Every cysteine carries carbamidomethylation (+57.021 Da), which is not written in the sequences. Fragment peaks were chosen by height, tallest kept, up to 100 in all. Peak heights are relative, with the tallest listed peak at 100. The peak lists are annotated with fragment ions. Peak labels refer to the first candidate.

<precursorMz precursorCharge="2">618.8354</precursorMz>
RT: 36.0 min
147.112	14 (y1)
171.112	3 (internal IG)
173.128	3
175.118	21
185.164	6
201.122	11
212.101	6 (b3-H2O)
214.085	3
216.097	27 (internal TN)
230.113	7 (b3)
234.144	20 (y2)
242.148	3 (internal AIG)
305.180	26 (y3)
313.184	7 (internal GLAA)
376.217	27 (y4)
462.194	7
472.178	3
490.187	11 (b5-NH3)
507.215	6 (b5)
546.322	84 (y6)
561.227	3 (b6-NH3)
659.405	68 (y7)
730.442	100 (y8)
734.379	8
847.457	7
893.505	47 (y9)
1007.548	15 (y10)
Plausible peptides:
  GATNYAIGLAASK (0.99)
Chemical formula: C54H89N15O18
Calculated monoisotopic mass: 1235.6510 Da
Error: +4.2 ppm
Matched intensity: 87%
Bonds covered: 9 of 12
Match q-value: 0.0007
Stretches of unproven order: G1-T3, G8-L9

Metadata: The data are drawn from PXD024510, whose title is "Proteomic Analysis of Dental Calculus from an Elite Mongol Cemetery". Recorded for this sample: organism: Homo sapiens; material: dental calculus (archaeological); extract: SP3 protein extraction, trypsin digest. The peptides result from digestion with trypsin. Recorded on Q Exactive.